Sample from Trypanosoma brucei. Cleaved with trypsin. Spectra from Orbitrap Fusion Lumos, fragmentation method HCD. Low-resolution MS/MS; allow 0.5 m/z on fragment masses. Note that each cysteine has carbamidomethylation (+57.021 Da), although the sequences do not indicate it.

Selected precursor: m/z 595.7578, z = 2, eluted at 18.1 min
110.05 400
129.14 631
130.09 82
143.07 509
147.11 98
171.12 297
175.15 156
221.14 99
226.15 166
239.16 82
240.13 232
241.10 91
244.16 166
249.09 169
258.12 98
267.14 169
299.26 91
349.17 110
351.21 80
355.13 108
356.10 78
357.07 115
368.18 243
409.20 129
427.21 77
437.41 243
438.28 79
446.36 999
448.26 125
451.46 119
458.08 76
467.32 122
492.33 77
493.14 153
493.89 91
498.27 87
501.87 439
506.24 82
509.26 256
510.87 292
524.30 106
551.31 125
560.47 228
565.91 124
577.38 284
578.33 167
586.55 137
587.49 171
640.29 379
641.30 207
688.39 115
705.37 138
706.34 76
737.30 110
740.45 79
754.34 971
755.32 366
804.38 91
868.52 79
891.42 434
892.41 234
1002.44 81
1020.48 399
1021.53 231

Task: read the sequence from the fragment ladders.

Precursor m/z 595.7578, charge 2+, neutral mass 1189.501 Da.

Here is the y series, read from the C-terminus and starting from water plus a proton (19.018):
y1 175.15: +156.13 = R
y3 349.17: +174.02 = tentatively S + S
y4 509.26: +160.09 = C(+57.02)
y5 640.29: +131.03 = M
y6 754.34: +114.05 = N
y7 891.42: +137.08 = H
y8 1020.48: +129.06 = E
Spacing between the final y ion and MH+: 170.03 = a gap that fits A + V, or G + L/I (order open)

b ladder, starting at 1.007 for a proton, read from the N-terminus:
b2 171.12: +170.11 = a gap that fits A + V, or G + L/I (order open)
b ion 551.31: +380.19 = an open gap

The steps fix (170.11 Da)EHNMC(174.02 Da)R, where a mass stands for residues that they leave open.

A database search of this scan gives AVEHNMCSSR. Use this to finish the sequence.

170.11 = AV (calculated 170.106)
174.02 = SS (calculated 174.064)
Total: 1189.497 Da calculated, 1189.501 Da from the precursor.

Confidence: 0.99
Explained peaks: 110.05 H immonium, 143.07 a2, 171.12 b2, 175.15 y1, 244.16 y2-H2O, 349.17 y3, 409.20 a4, 446.36 y7++, 492.33 y4-NH3, 501.87 y8-H2O++, 509.26 y4, 510.87 y8++, 551.31 b5, 560.47 y9++, 640.29 y5, 641.30 y5 13C, 737.30 y6-NH3, 754.34 y6, 755.32 y6 13C, 891.42 y7, 892.41 y7 13C, 1002.44 y8-H2O, 1020.48 y8, 1021.53 y8 13C